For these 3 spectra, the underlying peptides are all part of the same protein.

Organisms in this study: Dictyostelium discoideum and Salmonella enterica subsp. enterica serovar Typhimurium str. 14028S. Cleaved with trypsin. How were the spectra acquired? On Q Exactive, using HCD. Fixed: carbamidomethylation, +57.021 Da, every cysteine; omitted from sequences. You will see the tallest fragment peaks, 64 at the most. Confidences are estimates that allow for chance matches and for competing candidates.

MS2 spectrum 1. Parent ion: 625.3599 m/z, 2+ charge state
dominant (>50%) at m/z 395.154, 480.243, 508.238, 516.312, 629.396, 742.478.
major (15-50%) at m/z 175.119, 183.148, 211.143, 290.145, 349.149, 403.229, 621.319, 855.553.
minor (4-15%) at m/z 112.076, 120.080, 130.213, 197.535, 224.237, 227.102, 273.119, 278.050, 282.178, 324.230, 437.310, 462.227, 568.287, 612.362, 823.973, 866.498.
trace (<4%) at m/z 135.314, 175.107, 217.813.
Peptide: (-17.03)-QGEPLLLILDR
Estimated confidence: 0.98
Close rivals: nothing close
Peak annotations:
mz,ion
175.12,y1
290.15,y2
403.23,y3
516.31,y4
629.40,y5
742.48,y6
395.15,b4
508.24,b5
621.32,b6
273.12,y2-NH3
480.24,a5
183.15,internal PL-CO
211.14,internal PL
227.10,internal EP
324.23,internal PLL
437.31,internal PLLL

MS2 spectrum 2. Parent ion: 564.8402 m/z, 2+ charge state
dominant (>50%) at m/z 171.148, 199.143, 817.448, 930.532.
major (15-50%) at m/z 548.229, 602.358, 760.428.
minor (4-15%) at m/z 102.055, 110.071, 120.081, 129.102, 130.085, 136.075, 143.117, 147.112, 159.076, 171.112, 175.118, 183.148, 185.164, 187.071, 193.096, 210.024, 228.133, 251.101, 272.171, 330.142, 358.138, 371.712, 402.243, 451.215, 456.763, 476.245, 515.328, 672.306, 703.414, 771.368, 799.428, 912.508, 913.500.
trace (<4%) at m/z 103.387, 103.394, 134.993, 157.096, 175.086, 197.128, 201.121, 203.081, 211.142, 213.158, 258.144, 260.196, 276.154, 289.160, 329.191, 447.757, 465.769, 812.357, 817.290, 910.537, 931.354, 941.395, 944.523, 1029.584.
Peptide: VVLGGTSILNR
Estimated confidence: 0.99
Close rivals: nothing close
Peak annotations:
mz,ion
175.12,y1
289.16,y2
402.24,y3
515.33,y4
602.36,y5
760.43,y7
817.45,y8
930.53,y9
465.77,y9(2+)
199.14,b2
371.71,y7-H2O(2+)
913.50,y9-NH3
456.76,y9-H2O(2+)
171.15,a2
143.12,internal LG-CO
159.08,internal GT
171.11,internal LG
185.16,internal VL-CO
201.12,internal SI
213.16,internal VL
228.13,internal LN

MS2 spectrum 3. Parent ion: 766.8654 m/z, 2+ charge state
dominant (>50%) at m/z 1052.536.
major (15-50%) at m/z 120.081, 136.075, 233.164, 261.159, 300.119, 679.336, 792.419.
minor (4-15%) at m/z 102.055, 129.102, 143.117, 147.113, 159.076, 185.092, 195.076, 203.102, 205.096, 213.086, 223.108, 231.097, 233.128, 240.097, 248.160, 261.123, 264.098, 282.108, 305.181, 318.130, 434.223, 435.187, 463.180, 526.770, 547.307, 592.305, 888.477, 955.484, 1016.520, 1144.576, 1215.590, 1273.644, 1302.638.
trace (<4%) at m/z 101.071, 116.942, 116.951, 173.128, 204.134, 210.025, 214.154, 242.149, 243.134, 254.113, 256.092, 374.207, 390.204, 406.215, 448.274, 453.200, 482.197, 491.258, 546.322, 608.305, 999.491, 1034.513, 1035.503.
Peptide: ETSYPYLSTTQSR
Estimated confidence: 0.99
Close rivals: nothing close
Peak annotations:
mz,ion
390.20,y3
491.26,y4
592.31,y5
679.34,y6
792.42,y7
955.48,y8
1052.54,y9
526.77,y9(2+)
1215.59,y10
608.31,y10(2+)
1302.64,y11
231.10,b2
318.13,b3
1034.51,y9-H2O
1035.50,y9-NH3
213.09,b2-H2O
300.12,b3-H2O
463.18,b4-H2O
102.06,a1
203.10,a2
233.13,internal YP-CO
261.12,internal YP
374.21,internal PYL
101.07,imm(Q)
136.08,imm(Y)

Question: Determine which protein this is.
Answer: Vacuolar protein sorting-associated protein 45 (vps45, Q54GE3, Dictyostelium discoideum).

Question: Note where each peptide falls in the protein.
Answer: QGEPLLLILDR (211-221), ETSYPYLSTTQSR (484-496), VVLGGTSILNR (531-541).

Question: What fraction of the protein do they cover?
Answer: 6% of the protein: 35 of 563 residues.